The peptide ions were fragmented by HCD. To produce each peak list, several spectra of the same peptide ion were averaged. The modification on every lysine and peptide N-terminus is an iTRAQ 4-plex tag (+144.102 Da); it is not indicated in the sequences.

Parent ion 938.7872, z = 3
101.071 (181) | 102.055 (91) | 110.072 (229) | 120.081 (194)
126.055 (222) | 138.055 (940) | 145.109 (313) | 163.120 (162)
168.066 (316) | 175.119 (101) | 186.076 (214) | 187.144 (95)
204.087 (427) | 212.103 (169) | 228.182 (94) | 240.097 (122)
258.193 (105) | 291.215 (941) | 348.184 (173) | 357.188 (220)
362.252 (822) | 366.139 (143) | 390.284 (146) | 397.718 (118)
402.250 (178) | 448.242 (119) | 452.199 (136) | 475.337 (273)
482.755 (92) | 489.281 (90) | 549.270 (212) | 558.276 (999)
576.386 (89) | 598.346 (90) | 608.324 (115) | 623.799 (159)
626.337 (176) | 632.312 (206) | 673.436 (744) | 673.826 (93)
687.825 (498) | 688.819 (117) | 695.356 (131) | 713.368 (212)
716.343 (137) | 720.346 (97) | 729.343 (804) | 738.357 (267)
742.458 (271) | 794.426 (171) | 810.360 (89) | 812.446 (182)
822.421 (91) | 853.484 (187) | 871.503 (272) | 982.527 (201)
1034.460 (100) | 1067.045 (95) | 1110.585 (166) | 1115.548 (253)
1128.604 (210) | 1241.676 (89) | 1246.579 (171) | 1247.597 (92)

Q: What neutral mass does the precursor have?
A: 2813.340 Da, which is the difference m/z − 1.00728 multiplied by 3.

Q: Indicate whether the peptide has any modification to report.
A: Yes, it carries phosphorylation on S18.

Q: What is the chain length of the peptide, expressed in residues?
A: 23 residues long.

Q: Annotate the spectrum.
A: [(101.07, "imm. Q"), (102.06, "imm. E"), (110.07, "imm. H"), (145.11, "whole tag"), (291.22, "y1"), (348.18, "b6-H2O 2+"), (357.19, "b6 2+"), (362.25, "y2"), (397.72, "b7-H2O 2+"), (402.25, "b3"), (448.24, "b8-H2O 2+"), (475.34, "y3"), (489.28, "b4"), (549.27, "y8 2+"), (558.28, "b10 2+"), (576.39, "y4"), (598.35, "a5"), (608.32, "b5-H2O"), (623.80, "b11 2+"), (626.34, "b5"), (673.44, "y5"), (687.83, "b12 2+"), (695.36, "b6-H2O"), (713.37, "b6"), (729.34, "b13-H2O 2+"), (738.36, "b13 2+"), (742.46, "y6-H3PO4"), (794.43, "b7-H2O"), (812.45, "b7"), (822.42, "y6-H2O"), (871.50, "y7-H3PO4"), (1115.55, "b10"), (1128.60, "y9-H3PO4"), (1241.68, "y10-H3PO4"), (1246.58, "b11"), (1247.60, "b11 13C")]

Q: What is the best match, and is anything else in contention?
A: SGISHSVTSDMQTIEQES(ph)PTLAK [99%]

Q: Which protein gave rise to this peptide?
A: ADP-ribosylation factor GTPase-activating protein 3 (Arfgap3, Q9D8S3), residues 314 to 336.

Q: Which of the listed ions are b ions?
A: b3, b4, b5, b6, b7, b10, b11, b12 and b13.

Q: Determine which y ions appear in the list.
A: y1, y2, y3, y4, y5 and y8.